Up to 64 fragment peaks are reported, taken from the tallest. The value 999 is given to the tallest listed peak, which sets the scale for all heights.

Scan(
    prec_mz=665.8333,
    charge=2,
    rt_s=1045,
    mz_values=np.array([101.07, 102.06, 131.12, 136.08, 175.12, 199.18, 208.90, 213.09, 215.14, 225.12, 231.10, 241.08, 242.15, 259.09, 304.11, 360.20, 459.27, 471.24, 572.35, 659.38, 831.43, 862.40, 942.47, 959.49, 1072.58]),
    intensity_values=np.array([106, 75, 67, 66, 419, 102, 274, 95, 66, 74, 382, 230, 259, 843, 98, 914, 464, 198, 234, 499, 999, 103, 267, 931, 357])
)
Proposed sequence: EEIQD[Carbamidomethyl]SLVGQR (0.90)
Elemental formula: C54H91N17O22
Monoisotopic mass: 1329.6525 Da
Mass error: -0.3 ppm
Backbone bonds with an ion: 8 of 10
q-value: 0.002
Protein match: Serine/threonine-protein kinase MARK2 (MARK2, Q7KZI7)
Residues: 340-350
Organism: Homo sapiens
Observed mass: 1329.652 Da
Stretches of unproven order: G9-Q10
Assignments: 831.43 -> y7, 959.49 -> y8, 360.20 -> y3, 259.09 -> b2, 659.38 -> y6, 459.27 -> y4, 175.12 -> y1, 231.10 -> a2, 1072.58 -> y9, 942.47 -> y8-NH3, 242.15 -> int(IQ), 572.35 -> y5, 241.08 -> b2-H2O, 471.24 -> y8-H2O++, 101.07 -> immonium Q, 102.06 -> a1

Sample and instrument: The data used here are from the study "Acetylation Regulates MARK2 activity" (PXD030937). Sample organism: Homo sapiens. Experimental condition: strain: 293A; material: immunopurified MARK2 gel band from transfected cells; genotype: MARK2-K82R (kinase inactive) overexpression. The digesting enzyme was trypsin. MS instrument: Q Exactive HF | fragmentation: HCD.